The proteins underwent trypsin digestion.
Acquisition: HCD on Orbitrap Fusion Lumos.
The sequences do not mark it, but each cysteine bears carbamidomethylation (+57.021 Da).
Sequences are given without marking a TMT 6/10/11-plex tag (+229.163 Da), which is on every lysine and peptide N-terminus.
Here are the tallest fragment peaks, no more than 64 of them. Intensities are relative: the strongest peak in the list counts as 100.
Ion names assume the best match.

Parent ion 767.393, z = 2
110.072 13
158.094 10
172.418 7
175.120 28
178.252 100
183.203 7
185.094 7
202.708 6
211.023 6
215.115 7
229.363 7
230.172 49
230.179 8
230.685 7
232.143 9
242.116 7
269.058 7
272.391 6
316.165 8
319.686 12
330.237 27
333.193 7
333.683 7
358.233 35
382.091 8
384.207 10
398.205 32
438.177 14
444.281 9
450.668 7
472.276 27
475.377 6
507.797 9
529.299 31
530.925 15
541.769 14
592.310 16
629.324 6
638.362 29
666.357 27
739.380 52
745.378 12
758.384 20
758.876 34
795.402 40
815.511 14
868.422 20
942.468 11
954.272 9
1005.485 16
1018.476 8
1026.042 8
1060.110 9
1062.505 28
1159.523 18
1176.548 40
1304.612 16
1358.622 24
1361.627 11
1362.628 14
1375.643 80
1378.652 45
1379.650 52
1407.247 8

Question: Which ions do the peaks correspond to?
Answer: Imm-H (110.07), y1-NH3 (158.09), y1 (175.12), y2-NH3 (215.12), cleaved tag (230.17), y2 (232.14), y3-NH3 (316.17), a1 (330.24), y3 (333.19), b1 (358.23), internal NGHE (438.18), a2 (444.28), b2 (472.28), b3 (529.30), b8-H2O^2 (541.77), y6 (592.31), a4 (638.36), b4 (666.36), y7 (739.38), p-H2O^2 (758.38), p-NH3^2 (758.88), b5 (795.40), y8 (868.42), b6 (942.47), y9 (1005.49), y10 (1062.51), y11-NH3 (1159.52), y11 (1176.55)

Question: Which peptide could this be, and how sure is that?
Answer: QNGHEFGTTTGR
Probability correct: 0.99

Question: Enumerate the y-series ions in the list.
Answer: y1, y2, y3, y6, y7, y8, y9, y10 and y11.

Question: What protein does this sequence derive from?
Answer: Adenylosuccinate synthetase (purA, B8G0I5), residues 291 to 302.